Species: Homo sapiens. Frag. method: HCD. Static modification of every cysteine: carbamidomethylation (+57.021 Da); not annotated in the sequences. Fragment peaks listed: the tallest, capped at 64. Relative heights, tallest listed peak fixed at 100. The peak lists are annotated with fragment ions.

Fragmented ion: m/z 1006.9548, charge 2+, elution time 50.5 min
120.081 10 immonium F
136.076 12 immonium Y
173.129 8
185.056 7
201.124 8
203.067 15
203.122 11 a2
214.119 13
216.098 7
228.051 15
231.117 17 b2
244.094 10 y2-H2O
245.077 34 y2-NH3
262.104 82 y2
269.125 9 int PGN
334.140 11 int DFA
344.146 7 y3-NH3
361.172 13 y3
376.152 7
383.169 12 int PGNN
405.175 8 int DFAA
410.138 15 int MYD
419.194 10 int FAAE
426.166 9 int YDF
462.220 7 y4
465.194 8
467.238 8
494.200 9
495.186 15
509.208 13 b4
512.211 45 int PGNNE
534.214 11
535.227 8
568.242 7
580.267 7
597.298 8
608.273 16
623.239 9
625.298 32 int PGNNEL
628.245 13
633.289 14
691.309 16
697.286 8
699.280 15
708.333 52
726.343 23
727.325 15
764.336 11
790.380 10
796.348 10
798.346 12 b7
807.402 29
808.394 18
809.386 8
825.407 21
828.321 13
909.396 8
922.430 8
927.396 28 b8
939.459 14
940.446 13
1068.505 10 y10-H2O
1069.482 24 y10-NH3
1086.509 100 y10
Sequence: VMYDFAAEPGNNELTVNE (90%)
Elemental formula: C87H129N21O32S; Calculated mass: 2011.8833 Da; Bonds covered: 7 of 17